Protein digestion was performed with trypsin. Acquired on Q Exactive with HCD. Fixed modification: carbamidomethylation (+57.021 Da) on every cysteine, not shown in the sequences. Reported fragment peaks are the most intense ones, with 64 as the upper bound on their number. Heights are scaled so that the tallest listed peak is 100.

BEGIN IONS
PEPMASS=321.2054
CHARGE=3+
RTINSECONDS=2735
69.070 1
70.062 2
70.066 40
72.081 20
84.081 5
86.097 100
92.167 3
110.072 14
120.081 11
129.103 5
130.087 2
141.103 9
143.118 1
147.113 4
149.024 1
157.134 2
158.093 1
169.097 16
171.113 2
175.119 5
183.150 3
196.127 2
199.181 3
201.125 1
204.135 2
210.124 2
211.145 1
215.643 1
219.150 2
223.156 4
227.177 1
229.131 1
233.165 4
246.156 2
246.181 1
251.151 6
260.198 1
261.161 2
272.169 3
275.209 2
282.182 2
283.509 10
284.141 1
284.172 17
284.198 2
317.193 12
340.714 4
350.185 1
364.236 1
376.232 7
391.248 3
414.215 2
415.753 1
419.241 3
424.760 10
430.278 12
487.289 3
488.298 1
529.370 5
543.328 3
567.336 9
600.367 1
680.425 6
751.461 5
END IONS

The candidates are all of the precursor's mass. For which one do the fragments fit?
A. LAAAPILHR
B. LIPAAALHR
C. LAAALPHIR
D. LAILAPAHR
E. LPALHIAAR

Answer: E

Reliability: 0.99
Marked peaks:
175.119  y1
246.156  y2
317.193  y3
430.278  y4
215.643  y4²⁺
567.336  y5
284.172  y5²⁺
680.425  y6
340.714  y6²⁺
751.461  y7
376.232  y7²⁺
424.760  y8²⁺
283.509  y8³⁺
211.145  b2
282.182  b3
158.093  y1-NH3
229.131  y2-NH3
183.150  a2
141.103  internal PA-CO
169.097  internal PA
223.156  internal LH-CO
251.151  internal LH
364.236  internal LHI
419.241  internal PALH
70.066  imm. P
86.097  imm. L/I
110.072  imm. H